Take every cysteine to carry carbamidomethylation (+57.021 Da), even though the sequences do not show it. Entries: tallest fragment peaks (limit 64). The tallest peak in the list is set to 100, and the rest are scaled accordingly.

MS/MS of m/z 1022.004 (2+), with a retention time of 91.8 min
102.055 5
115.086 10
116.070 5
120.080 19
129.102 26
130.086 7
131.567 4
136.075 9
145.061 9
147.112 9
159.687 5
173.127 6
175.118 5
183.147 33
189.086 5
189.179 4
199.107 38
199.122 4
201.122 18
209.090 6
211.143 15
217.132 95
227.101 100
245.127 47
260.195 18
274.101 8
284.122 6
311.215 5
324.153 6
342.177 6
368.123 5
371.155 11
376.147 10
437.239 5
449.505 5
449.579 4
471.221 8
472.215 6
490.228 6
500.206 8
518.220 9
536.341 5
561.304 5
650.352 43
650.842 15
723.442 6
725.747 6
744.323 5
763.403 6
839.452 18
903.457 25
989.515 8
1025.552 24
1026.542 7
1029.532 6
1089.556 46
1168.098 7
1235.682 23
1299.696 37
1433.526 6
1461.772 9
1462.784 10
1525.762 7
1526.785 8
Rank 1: SGEPFPEPISVGYM[+15.9949]YILK, near certain, 99%
PTMs: oxidation on M14
Elemental formula: C96H143N19O28S
Monoisotopic mass: 2042.0071 Da
Bonds covered: 10 of 17
Source protein: DNA-directed RNA polymerase subunit beta (rpoB, Q9L0L0)
Position in protein: 1000-1017
Order not fixed by the main ion series: S1-G2, P6-E7, P8-I9, S10-V11, G12-M14, Y15-I16
What each peak is:
| m/z | ion |
|---|---|
| 102.055 | immonium E |
| 120.080 | immonium F |
| 129.102 | y1-18 |
| 130.086 | y1-17 |
| 136.075 | immonium Y |
| 145.061 | b2 |
| 147.112 | y1 |
| 260.195 | y2 |
| 274.101 | b3 |
| 284.122 | GEP internal |
| 324.153 | PEP internal |
| 342.177 | PFP internal |
| 368.123 | GYM[+15.9949] internal |
| 371.155 | b4 |
| 437.239 | PEPI internal |
| 471.221 | EPFP internal |
| 490.228 | a5 |
| 500.206 | b5-18 |
| 518.220 | b5 |
| 536.341 | y4 |
| 650.352 | y11^2+ |
| 744.323 | b7 |
| 763.403 | y13^2+ |
| 903.457 | y7 |
| 1089.556 | y9 |
| 1299.696 | y11 |
| 1525.762 | y13 |

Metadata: Sample origin: Streptomyces coelicolor A3(2). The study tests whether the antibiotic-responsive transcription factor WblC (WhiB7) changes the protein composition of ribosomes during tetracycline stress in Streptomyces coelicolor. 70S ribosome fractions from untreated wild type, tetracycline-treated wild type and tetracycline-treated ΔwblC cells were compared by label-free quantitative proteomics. Digestion protease: trypsin. These are HCD spectra acquired on Q Exactive.